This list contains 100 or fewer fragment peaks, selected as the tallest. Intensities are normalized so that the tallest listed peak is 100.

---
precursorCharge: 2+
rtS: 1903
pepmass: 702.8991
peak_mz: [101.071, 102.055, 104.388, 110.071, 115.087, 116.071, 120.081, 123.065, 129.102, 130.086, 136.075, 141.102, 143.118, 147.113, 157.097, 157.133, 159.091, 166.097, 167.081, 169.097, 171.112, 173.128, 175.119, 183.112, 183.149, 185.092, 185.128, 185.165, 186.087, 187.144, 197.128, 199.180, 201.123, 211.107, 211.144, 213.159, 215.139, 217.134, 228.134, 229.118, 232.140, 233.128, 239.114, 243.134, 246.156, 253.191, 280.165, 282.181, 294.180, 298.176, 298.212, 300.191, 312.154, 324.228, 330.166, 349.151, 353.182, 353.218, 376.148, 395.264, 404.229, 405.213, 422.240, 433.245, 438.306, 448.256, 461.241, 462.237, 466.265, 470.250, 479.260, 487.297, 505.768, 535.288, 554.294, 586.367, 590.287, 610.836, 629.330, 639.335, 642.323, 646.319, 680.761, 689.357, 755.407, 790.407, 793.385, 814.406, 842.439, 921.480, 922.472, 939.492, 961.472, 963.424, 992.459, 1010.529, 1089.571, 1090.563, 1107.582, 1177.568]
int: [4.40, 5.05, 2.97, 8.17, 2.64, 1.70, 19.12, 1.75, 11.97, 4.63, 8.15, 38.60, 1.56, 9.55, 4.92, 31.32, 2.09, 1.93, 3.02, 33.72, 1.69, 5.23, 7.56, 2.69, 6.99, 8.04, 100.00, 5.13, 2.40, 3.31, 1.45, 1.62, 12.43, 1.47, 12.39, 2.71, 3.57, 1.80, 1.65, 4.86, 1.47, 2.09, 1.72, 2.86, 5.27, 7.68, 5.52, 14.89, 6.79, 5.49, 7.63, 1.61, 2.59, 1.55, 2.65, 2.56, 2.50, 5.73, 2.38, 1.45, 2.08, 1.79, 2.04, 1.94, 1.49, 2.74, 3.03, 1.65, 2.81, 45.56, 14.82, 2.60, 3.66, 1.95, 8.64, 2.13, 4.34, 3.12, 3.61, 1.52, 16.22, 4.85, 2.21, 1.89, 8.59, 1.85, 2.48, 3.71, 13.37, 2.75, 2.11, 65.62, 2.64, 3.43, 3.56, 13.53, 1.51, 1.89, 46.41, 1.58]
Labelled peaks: 147.113 (y1+); 294.180 (y2+); 422.240 (y3+); 479.260 (y4+); 642.323 (y5+); 755.407 (y6+); 842.439 (y7+); 939.492 (y8+); 470.250 (y8++); 1010.529 (y9+); 505.768 (y9++); 1107.582 (y10+); 554.294 (y10++); 610.836 (y11++); 185.128 (b2+); 298.212 (b3+); 395.264 (b4+); 129.102 (y1-H2O+); 130.086 (y1-NH3+); 404.229 (y3-H2O+); 405.213 (y3-NH3+); 462.237 (y4-NH3+); 921.480 (y8-H2O+); 922.472 (y8-NH3+); 461.241 (y8-H2O++); 1089.571 (y10-H2O+); 1090.563 (y10-NH3+); 157.133 (a2+); 141.102 (int. PA-CO); 157.097 (int. PS-CO); 167.081 (int. PS-H2O); 169.097 (int. PA); 173.128 (int. SL-CO); 183.112 (int. SL-H2O); 183.149 (int. LP-CO); 185.092 (int. PS); 186.087 (int. GQ); 201.123 (int. SL); 211.144 (int. LP); 280.165 (int. PSL-H2O); 282.181 (int. ALP); 298.176 (int. PSL); 349.151 (int. YGQ); 353.182 (int. PAPS); 353.218 (int. ALPA); 466.265 (int. PAPSL); 629.330 (int. PAPSLY); 646.319 (int. PSLYGQ); 101.071 (imm Q); 120.081 (imm F); 136.075 (imm Y)
Ranked matches:
1. IALPAPSLYGQFK 99%
Precursor mass error: +1.7 ppm
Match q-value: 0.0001
From protein: Ferredoxin 2 (napF, B5Y6Z7)
Protein positions: 80-92
Residues the ladder does not order: I1-A2

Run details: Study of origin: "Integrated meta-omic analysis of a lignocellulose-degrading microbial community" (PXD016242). Sample conditions: organism: SEM1b microbial consortium (Ruminiclostridium thermocellum, Coprothermobacter proteolyticus, Methanothermobacter thermautotrophicus and others); material: cells from culture; medium: spruce cellulose medium; time: 18 h. Proteolytic enzyme: trypsin. Fragmentation was carried out by HCD, with Q Exactive as the instrument.